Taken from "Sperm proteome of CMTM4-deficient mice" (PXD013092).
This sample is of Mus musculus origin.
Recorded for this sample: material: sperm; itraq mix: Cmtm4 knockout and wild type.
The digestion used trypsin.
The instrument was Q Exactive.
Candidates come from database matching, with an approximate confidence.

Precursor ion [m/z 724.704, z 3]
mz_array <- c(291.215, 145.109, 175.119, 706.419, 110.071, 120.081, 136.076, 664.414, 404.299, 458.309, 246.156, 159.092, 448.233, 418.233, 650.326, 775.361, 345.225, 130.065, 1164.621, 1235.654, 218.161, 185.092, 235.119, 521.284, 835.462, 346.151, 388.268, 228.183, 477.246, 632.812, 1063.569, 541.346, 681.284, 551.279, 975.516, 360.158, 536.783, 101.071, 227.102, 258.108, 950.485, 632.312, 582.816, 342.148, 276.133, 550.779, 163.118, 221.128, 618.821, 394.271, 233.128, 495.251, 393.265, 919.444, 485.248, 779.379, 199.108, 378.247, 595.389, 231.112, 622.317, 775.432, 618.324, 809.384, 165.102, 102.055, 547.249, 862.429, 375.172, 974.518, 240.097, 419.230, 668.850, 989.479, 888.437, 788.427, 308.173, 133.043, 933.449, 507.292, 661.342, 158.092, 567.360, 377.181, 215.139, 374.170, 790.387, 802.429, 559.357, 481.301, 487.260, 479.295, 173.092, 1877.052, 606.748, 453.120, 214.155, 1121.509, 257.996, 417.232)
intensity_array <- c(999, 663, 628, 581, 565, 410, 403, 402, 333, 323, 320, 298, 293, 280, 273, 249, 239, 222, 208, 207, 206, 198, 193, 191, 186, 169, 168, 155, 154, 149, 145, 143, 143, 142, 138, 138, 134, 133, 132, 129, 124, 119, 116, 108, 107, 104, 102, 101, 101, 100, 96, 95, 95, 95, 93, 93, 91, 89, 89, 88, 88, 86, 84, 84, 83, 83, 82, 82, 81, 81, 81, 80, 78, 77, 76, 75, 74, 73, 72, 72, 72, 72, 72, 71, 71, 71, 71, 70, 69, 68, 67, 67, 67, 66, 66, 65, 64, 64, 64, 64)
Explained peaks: whole tag 145.11, y1 175.12, F immonium 120.08, b1 246.16, W immonium 159.09, y3 448.23, y5++ 418.23, b4 650.33, y8 1164.62, y9 1235.65, a1 218.16, b3 521.28, y5 835.46, y7 1063.57, y12+++ 551.28, Q immonium 101.07, y6 950.49, b4-H2O 632.31, y8++ 582.82, y9++ iso1 618.82, b6-H2O 919.44, y9++ 618.32, E immonium 102.06, y10++ 668.85, C(cam) immonium 133.04, y6-NH3 933.45, internal K(+144.10)DC(+57.02)I 661.34, y1-NH3 158.09
Candidate sequences:
* (+144.10)-TFQEWTATLDK(+144.10)DC(+57.02)IR - 0.99
PTMs: an iTRAQ 4-plex tag on the N-terminus, an iTRAQ 4-plex tag on K11 and carbamidomethylation on C13
Calculated monoisotopic mass: 2171.0925 Da
Explained intensity: 35%
Backbone bonds with an ion: 11 of 14
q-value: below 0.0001
Protein: Dynein axonemal heavy chain 2 (Dnah2, P0C6F1)
Protein positions: 633-647
Observed mass: 2171.090 Da